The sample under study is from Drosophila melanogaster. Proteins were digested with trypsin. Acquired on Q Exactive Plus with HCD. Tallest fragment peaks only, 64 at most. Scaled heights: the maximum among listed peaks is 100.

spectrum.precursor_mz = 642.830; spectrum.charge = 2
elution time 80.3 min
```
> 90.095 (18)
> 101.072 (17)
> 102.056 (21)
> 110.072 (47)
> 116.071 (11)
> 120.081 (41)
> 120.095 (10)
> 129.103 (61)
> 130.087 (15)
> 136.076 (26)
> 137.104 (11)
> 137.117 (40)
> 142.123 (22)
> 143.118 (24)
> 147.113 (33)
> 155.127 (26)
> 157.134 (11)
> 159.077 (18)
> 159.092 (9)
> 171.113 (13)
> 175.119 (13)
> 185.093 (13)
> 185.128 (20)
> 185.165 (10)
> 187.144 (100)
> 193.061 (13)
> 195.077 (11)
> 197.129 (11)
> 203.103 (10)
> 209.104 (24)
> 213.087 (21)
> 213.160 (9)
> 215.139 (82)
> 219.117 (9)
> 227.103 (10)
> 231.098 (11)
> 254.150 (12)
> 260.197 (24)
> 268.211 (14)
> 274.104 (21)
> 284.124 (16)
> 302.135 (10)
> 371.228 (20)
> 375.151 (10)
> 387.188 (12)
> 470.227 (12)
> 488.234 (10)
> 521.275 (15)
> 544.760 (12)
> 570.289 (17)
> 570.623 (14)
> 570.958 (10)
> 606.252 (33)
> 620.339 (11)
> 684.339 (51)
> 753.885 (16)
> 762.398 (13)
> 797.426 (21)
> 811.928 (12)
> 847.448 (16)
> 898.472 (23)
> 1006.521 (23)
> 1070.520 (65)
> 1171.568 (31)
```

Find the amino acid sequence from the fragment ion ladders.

The neutral mass of the precursor (m/z 642.830, 2+) is 1283.645 Da.

y series, C-terminal end first, starting from the mass of water plus a proton (19.018):
y1 147.113: +128.095 = K
y2 260.197: +113.084 = L/I
y4 521.275: +261.078 = tentatively M(+15.99) + N, order unknown
y5 684.339: +163.064 = Y
y6 797.426: +113.087 = L/I
y7 898.472: +101.046 = T
y9 1070.520: +172.048 = tentatively D + G, order unknown
y10 1171.568: +101.048 = T
Taking the last y ion from MH+ leaves 113.08 = L/I

b series, N-terminal end first, starting from the mass of a proton (1.007):
b2 215.139: +214.132 = tentatively L/I + T, order unknown
b4 387.188: +172.049 = tentatively D + G, order unknown
b5 488.234: +101.046 = T

The steps fix LT[gap 172.049]TLY[gap 261.078]LK, where a mass stands for residues that they leave open. Mass does not tell L from I, so L stands for either.

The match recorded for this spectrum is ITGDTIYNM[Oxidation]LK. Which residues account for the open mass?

Gap 172.049 -> GD (172.048)
Gap 261.078 -> NM[Oxidation] (261.078)
Whole peptide: calculated 1283.643 Da, measured 1283.645.

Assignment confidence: very high
Ion assignments: 187.144 = a2, 215.139 = b2, 1070.520 = y9, 129.103 = y1-H2O, 684.339 = y5, 147.113 = y1, 1171.568 = y10, 136.076 = imm. Y, 260.197 = y2, 898.472 = y7, 1006.521 = y9-CH4SO, 274.104 = internal TGD, 797.426 = y6, 521.275 = y4, 130.087 = y1-NH3, 254.150 = b3-H2O, 470.227 = b5-H2O, 387.188 = b4, 197.129 = b2-H2O, 620.339 = y5-CH4SO, 375.151 = internal TGDT, 488.234 = b5